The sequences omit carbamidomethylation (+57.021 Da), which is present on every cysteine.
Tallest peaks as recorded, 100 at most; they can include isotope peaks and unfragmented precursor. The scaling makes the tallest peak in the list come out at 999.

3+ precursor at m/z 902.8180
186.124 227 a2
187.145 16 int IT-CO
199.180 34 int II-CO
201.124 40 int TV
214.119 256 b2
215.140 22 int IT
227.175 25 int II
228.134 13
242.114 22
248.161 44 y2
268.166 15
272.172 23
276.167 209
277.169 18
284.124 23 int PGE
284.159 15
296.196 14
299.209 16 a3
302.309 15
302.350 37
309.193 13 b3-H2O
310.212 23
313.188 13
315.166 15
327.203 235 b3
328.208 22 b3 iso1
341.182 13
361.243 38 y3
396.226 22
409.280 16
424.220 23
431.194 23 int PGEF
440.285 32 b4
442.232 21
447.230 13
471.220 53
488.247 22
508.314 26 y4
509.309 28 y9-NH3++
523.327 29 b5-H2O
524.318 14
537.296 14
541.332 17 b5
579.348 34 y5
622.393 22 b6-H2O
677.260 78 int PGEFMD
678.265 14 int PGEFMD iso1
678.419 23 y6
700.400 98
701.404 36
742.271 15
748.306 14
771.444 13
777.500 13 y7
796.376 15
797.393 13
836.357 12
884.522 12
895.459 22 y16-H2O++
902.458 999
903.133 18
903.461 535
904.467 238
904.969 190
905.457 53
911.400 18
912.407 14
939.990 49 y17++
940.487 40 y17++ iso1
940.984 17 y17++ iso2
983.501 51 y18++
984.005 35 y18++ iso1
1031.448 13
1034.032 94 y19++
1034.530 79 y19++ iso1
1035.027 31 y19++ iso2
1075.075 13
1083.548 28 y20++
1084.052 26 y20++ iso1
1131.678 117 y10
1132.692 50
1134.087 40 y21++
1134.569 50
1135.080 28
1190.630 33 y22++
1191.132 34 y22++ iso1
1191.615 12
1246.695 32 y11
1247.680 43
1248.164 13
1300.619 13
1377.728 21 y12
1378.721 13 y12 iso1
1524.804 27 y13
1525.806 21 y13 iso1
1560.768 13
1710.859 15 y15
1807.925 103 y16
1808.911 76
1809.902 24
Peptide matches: {"NVIITVTSAPGEFMDPEKVVAFLTK": "99%"}
Mods: none
Formula: C124H200N28O37S
Calculated monoisotopic mass: 2705.4350 Da
Order not fixed by the main ion series: N1-V2, G11-E12, P16-K18, T24-K25

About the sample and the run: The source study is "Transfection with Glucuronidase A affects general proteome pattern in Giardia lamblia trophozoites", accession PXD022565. Taxonomy: Giardia duodenalis assemblage B. Sample conditions: strain: WBC6; material: trophozoites; genotype: wild type (untransfected); medium: modified TYI-S-33. The protein sample was treated with trypsin for digestion. Note that the data were acquired on Q Exactive HF with HCD fragmentation.